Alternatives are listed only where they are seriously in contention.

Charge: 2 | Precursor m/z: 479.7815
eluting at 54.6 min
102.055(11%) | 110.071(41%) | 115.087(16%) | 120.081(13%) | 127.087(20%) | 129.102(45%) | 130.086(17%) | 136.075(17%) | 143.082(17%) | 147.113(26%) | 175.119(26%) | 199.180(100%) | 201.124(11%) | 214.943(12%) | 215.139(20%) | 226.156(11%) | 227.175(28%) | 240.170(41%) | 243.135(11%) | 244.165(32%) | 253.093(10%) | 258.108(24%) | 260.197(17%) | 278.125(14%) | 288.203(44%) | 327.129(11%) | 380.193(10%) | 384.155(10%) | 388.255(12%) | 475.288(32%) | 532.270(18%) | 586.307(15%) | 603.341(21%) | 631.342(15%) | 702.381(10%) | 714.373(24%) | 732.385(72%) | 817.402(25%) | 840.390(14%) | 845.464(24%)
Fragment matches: 147.113 y1 +K, 260.197 y2 +L, 388.255 y4 +GA, 475.288 y5 +S, 603.341 y6 +Q, 732.385 y7 +E, 845.464 y8 +L, 227.175 b2 +LL, 129.102 y1-H2O, 130.086 y1-NH3, 714.373 y7-H2O, 199.180 a2, 102.055 imm. E
Interpretation: LLEQSGALK, 99%
Mods: none; Calculated mass: 957.5495 Da; Error: -1.1 ppm; Backbone bonds with an ion: 7 of 8; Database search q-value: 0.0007; Observed mass: 957.548 Da; Stretches of unproven order: G6-A7
Probable second peptide in the scan: AADAVEDLR (2+), giving 143.082 b2, 175.119 y1, 258.108 b3, 288.203 y2, 532.270 y4, 631.342 y5, 702.381 y6, 817.402 y7

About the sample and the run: Derived from Sus scrofa domesticus. Protease for the digest: trypsin. Measured on Q Exactive HF (HCD).